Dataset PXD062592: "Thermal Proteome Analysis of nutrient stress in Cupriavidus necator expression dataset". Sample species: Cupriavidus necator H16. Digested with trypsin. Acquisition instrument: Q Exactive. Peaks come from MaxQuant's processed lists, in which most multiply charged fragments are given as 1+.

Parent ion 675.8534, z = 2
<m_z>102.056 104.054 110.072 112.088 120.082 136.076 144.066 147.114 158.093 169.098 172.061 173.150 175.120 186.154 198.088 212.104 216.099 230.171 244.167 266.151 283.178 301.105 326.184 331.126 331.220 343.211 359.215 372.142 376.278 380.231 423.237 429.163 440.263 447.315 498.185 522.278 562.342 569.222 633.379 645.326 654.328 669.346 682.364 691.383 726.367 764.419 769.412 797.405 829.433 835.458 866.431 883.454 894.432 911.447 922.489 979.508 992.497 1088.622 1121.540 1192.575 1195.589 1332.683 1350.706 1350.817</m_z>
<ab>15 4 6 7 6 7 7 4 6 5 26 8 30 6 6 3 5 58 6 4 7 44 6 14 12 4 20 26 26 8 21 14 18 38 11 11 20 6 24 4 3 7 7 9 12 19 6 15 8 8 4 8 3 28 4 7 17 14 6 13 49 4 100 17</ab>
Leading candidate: [+229.1629]-EYFGANPPAR [near certain]
Mods: a TMT 6/10/11-plex tag on the N-terminus | Molecular formula: C59[13C]4H92N15[15N]O17 | Monoisotopic mass: 1349.6931 Da | Mass error: -0.6 ppm | Cleavages seen: 8 of 9 | Residues the ladder does not order: P8-A9
Matched peaks:
1350.706 parent
230.171 tag ion
175.120 y1
911.447 b6
423.237 y4-NH3
359.215 b1
440.263 y4
992.497 y9
797.405 b5
102.056 imm E
726.367 b4
331.220 a1
522.278 b2
829.433 y8
883.454 a6
682.364 y7
136.076 imm Y
112.088 imm R-NH3
669.346 b3
326.184 y3-NH3
120.082 imm F
769.412 a5
158.093 y1-NH3
343.211 y3
266.151 int(PPA)